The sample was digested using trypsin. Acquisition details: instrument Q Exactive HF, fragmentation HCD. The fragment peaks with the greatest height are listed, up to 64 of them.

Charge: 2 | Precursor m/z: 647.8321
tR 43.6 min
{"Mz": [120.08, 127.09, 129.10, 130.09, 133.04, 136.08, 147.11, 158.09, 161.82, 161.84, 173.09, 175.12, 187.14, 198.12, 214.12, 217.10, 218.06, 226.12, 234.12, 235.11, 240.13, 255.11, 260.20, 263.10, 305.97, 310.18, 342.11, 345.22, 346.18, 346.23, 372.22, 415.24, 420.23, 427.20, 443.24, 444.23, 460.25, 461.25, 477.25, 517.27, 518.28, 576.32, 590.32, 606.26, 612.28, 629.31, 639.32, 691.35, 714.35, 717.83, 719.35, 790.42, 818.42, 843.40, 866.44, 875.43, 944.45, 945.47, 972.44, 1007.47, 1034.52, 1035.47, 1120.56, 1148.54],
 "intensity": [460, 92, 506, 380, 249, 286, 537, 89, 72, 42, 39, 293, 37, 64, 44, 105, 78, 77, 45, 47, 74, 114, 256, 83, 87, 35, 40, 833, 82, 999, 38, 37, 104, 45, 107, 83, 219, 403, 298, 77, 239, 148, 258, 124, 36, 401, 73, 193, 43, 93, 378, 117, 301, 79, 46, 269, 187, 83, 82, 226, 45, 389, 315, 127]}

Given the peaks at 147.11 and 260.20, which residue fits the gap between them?
A residue mass of 113.08, that of leucine or isoleucine (L/I), matches the observed gap of 113.09.

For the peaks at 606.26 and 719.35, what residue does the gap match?
The residue matching the gap of 113.09 is leucine or isoleucine (L/I), residue mass 113.08.

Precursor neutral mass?
1293.650 Da [(m/z − 1.00728) × 2].

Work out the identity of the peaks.
* 129.10 = y(1)-H2O
* 130.09 = y(1)-NH3
* 133.04 = Imm-C(cam)
* 136.08 = Imm-Y
* 147.11 = y(1)
* 255.11 = b(2)-NH3
* 260.20 = y(2)
* 420.23 = y(3)
* 477.25 = y(4)
* 576.32 = y(5)
* 590.32 = y(10)^2
* 606.26 = b(5)
* 639.32 = p-NH3^2
* 691.35 = a(6)
* 719.35 = b(6)
* 790.42 = a(7)
* 818.42 = b(7)
* 875.43 = b(8)
* 1007.47 = a(9)
* 1035.47 = b(9)
* 1120.56 = a(10)
* 1148.54 = b(10)

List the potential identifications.
DRYGNIVGC(+57.02)IK (very high)

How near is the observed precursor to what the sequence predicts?
Theoretical m/z 647.8323; mass error -0.2 ppm.